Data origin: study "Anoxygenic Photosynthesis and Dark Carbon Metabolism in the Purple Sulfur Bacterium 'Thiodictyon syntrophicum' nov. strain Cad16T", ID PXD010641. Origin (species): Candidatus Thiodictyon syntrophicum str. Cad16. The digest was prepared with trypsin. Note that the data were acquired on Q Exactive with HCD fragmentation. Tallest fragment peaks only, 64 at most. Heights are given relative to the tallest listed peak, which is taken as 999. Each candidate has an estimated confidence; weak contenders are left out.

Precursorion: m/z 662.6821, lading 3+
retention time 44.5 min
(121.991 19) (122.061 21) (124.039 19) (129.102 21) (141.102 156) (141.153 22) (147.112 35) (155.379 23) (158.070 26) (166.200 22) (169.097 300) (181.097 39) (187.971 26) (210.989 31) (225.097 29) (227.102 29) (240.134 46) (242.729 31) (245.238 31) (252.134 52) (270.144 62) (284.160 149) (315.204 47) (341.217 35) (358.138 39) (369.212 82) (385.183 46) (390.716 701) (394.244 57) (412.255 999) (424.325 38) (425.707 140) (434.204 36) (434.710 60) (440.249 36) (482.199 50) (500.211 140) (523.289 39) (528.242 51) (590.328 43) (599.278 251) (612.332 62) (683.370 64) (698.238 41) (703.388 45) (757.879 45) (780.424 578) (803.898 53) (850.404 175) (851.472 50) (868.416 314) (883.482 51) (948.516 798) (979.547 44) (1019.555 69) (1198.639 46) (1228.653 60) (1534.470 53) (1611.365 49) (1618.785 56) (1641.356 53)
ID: VDGGGAAAPTAVAPAPAAEPPAK
Match probability: 0.99
Next best: -
Modifications: none
Elemental formula: C87H140N24O29
Explained intensity: 75%
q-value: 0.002
Source protein: Acetyltransferase component of pyruvate dehydrogenase complex (THSYN_01160, A0A2K8U3T0)
Position in protein: 193-215
Neutral mass: 1985.024 Da
Residues whose order the peaks leave open: V1-A7, P9-A11, A18-E19, P21-A22
Fragment matches: 129.102 is y1-H2O | 141.102 is int(AP-CO) | 147.112 is y1 | 169.097 is int(AP) | 227.102 is int(EP) | 240.134 is int(AAP) | 252.134 is int(APT-H2O) | 270.144 is int(APT) | 315.204 is y3 | 369.212 is int(PTAV) | 390.716 is y8++ | 394.244 is y4-H2O | 412.255 is y4 | 440.249 is int(PTAVA) | 523.289 is y5-H2O | 528.242 is b7 | 599.278 is b8 | 612.332 is y6 | 683.370 is y7 | 780.424 is y8 | 850.404 is b11-H2O | 851.472 is y9 | 868.416 is b11 | 948.516 is y10 | 1019.555 is y11